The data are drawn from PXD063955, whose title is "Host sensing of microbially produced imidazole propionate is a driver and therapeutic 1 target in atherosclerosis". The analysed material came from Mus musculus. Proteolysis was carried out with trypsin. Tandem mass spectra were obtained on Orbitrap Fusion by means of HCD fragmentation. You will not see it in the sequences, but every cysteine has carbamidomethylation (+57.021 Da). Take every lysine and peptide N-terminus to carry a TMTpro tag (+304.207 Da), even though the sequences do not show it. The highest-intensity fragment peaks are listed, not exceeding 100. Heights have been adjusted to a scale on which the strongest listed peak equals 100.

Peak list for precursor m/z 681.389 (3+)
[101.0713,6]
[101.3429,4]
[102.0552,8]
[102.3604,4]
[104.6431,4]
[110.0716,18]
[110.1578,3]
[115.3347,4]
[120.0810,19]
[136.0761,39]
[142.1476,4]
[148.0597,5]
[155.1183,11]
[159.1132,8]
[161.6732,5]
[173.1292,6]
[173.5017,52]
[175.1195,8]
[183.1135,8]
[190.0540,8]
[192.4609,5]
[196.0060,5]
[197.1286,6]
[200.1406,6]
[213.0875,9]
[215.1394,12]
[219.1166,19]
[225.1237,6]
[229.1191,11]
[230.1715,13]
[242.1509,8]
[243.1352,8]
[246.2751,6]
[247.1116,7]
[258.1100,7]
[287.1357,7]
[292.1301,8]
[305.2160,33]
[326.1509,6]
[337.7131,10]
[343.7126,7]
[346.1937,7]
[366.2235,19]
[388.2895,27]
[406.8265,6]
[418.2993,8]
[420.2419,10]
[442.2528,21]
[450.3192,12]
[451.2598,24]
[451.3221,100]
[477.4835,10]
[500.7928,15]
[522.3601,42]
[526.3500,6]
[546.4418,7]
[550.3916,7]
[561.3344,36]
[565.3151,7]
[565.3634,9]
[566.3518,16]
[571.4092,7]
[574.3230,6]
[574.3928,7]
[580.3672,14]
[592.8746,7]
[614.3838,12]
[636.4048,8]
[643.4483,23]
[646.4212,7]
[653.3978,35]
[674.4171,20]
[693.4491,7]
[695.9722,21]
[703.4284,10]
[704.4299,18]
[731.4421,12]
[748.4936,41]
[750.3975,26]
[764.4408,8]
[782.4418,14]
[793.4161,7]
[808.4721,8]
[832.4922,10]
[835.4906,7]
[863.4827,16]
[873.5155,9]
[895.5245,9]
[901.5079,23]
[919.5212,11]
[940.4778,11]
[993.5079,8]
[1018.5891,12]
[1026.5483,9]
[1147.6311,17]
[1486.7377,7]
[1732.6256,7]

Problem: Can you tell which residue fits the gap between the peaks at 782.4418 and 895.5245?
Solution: A residue mass of 113.0841, that of leucine or isoleucine (L/I), matches the observed gap of 113.0827.

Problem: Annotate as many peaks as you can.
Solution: immonium Q 101.0713, immonium E 102.0552, tag ion 305.2160, y1 451.3221, y2 522.3601, b2 561.3344, a3 646.4212, y3 653.3978, b3 674.4171, b4 731.4421, y4-18 764.4408, y4 782.4418, b5 832.4922, y5 895.5245, b6-18 901.5079, b6 919.5212, b7 1018.5891, b8 1147.6311

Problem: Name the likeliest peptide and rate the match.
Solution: {"QQLGTSVELEMAK": "firm, 99%"}

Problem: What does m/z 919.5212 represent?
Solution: For m/z 919.5212, the assignment is b6: the first 6 residues (QQLGTS), charge 1+.